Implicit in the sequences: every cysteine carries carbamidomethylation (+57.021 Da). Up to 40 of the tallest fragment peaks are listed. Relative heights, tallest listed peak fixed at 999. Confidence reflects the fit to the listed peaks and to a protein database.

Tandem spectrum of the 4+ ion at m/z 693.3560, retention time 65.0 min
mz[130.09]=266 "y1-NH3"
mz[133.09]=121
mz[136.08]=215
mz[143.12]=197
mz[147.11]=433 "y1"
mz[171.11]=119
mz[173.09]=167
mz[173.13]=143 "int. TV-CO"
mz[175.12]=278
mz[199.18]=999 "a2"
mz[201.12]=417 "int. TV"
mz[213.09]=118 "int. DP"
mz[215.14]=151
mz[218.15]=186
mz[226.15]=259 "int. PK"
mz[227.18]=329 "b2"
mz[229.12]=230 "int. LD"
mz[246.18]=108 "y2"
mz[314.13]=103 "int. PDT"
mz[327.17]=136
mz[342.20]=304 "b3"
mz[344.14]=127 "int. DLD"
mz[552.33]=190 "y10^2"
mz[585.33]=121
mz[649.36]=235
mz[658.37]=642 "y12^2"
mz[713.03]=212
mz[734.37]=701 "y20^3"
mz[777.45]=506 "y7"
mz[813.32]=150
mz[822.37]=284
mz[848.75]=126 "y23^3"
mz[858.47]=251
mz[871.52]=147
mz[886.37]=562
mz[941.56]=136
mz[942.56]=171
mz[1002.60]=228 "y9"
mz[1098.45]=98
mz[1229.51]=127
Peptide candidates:
1. LLDLDPRPTM(ox)DGDPDTPKPVSFTVK [90%]
Modified residues: oxidation on M10
Calculated monoisotopic mass: 2769.3895 Da
Precursor mass error: +1.9 ppm
Intensity explained: 61%
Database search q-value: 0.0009
Measured neutral mass: 2769.395 Da
Order not shown by the fragments: L4-D5, P6-D13, P14-D15, P17-K18, P19-T23

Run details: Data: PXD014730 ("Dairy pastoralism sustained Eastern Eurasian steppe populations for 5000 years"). Experimental condition: organism: Homo sapiens (ancient); material: dental calculus; extract: demineralized, SP3 protein extraction. Digestion: trypsin. Measured on Q Exactive.